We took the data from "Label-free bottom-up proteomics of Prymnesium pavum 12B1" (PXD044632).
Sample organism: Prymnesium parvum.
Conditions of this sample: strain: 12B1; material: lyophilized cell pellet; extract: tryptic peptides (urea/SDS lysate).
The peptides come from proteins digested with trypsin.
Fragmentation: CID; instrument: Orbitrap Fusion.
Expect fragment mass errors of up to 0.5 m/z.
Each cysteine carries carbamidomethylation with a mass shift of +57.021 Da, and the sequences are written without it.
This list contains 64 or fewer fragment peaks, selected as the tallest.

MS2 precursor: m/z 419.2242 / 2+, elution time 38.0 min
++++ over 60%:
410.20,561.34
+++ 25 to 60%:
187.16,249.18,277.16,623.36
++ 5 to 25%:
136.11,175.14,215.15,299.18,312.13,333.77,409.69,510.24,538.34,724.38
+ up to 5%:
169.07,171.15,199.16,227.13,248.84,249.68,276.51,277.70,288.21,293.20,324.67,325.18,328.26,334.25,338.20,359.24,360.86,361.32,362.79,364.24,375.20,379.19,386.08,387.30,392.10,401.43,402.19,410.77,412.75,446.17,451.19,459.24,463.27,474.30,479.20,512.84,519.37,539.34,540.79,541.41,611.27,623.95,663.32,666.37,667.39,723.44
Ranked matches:
- LYSDAIR	95%
Formula: C37H60N10O12
Monoisotopic mass: 836.4392 Da
Precursor mass error: -6.4 ppm
Share of listed intensity explained: 55%
Fragment assignments: 175.14 -> y1; 359.24 -> y3; 474.30 -> y4; 561.34 -> y5; 724.38 -> y6; 277.16 -> b2; 364.24 -> b3; 249.18 -> a2; 410.20 -> p-H2O²⁺; 136.11 -> imm(Y)